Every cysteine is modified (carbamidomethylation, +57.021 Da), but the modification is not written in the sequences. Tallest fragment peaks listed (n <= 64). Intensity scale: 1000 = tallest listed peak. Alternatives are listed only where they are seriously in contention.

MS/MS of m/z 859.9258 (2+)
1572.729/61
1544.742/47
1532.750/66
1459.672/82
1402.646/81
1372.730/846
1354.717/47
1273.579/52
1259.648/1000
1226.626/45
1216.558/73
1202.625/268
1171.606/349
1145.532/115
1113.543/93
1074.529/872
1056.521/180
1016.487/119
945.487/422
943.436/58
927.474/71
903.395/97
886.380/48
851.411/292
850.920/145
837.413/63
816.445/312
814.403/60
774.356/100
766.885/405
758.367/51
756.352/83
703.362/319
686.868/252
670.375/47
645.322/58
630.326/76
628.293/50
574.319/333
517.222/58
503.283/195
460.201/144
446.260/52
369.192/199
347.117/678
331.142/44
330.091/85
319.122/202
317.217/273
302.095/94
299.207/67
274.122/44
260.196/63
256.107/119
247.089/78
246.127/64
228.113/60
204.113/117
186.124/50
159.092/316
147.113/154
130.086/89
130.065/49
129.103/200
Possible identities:
* WCLGKEEIEAGEGLK, 99%
Modifications: only the fixed ones
Molecular formula: C75H119N19O25S
Backbone bonds with an ion: 14 of 14
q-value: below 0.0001
Protein: Uncharacterized protein (SMACR_03255, A0A8S9A0D6)
Protein positions: 299-313
Taxon: Sordaria macrospora
Measured neutral mass: 1717.837 Da
Order not fixed by the main ion series: none
Matched peaks:
m/z 129.10: y1-H2O
m/z 130.09: y1-NH3
m/z 147.11: y1
m/z 159.09: immonium W
m/z 186.12: GK internal
m/z 246.13: CL-CO internal
m/z 260.20: y2
m/z 274.12: CL internal
m/z 299.21: y3-H2O
m/z 317.22: y3
m/z 319.12: a2
m/z 331.14: CLG internal
m/z 347.12: b2
m/z 446.26: y4
m/z 460.20: b3
m/z 503.28: y5
m/z 517.22: b4
m/z 574.32: y6
m/z 628.29: b5-NH3
m/z 630.33: y12 2+
m/z 645.32: b5
m/z 686.87: y13 2+
m/z 703.36: y7
m/z 756.35: b6-H2O
m/z 758.37: y14-NH3 2+
m/z 766.89: y14 2+
m/z 774.36: b6
m/z 816.45: y8
m/z 850.92: prec-H2O 2+
m/z 851.41: prec-NH3 2+
m/z 886.38: b7-NH3
m/z 903.40: b7
m/z 927.47: y9-H2O
m/z 945.49: y9
m/z 1016.49: b8
m/z 1056.52: y10-H2O
m/z 1074.53: y10
m/z 1145.53: b9
m/z 1202.63: y11
m/z 1216.56: b10
m/z 1259.65: y12
m/z 1273.58: b11
m/z 1354.72: y13-H2O
m/z 1372.73: y13
m/z 1532.75: y14
m/z 1544.74: a14
m/z 1572.73: b14

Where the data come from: The sample was obtained from Sordaria macrospora. The sample: strain: R19027 (wild type); genotype: wild type; genome: PRJNA391581; material: mycelium; time: 7 days; medium: BMM liquid medium; method: trypsin digestion, pH 8. Protease: trypsin.